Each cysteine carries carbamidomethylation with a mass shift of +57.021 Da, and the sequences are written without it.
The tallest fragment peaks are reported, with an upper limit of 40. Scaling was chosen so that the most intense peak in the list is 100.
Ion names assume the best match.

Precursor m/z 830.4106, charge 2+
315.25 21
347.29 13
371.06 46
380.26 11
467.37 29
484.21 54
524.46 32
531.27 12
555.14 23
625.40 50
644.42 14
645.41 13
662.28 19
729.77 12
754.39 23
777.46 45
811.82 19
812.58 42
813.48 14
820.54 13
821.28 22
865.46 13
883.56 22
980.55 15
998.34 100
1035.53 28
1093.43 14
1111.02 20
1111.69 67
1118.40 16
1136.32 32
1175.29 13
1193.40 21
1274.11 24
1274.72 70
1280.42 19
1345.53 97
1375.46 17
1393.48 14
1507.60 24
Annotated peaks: 315.25 -> b3, 380.26 -> y3, 467.37 -> y4, 524.46 -> y5, 531.27 -> b5-H2O, 625.40 -> y6, 644.42 -> b6-H2O, 662.28 -> b6, 729.77 -> y13²⁺, 754.39 -> y7, 777.46 -> b7, 821.28 -> p-H2O²⁺, 865.46 -> y8-H2O, 883.56 -> y8, 980.55 -> y9-H2O, 998.34 -> y9, 1035.53 -> b9, 1111.69 -> y10, 1118.40 -> b10-H2O, 1136.32 -> b10, 1193.40 -> b11, 1274.72 -> y11, 1280.42 -> b12, 1345.53 -> y12, 1393.48 -> b13, 1507.60 -> b14
Proposed peptides:
1. NSIAYLDEETGSLNK[Label:13C(6)] (firm)
Mass error: -1.7 ppm; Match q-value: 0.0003; Protein: Collagen alpha-2(I) chain (Col1a2, Q01149); Taxon: Mus musculus; Precursor neutral mass: 1658.807 Da; Residues the ladder does not order: N1-S2

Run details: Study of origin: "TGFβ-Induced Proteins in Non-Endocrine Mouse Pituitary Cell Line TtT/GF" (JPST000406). Source species: Mus musculus. Sample conditions: strain: TtT/GF; material: cultured cells; silac mix: vehicle (light) and SB431542 TGFβ receptor I inhibitor (heavy); fraction: fraction 2. Proteolysis: trypsin. Instrument = LTQ Orbitrap. MS2 resolution: low (0.5 m/z tolerance).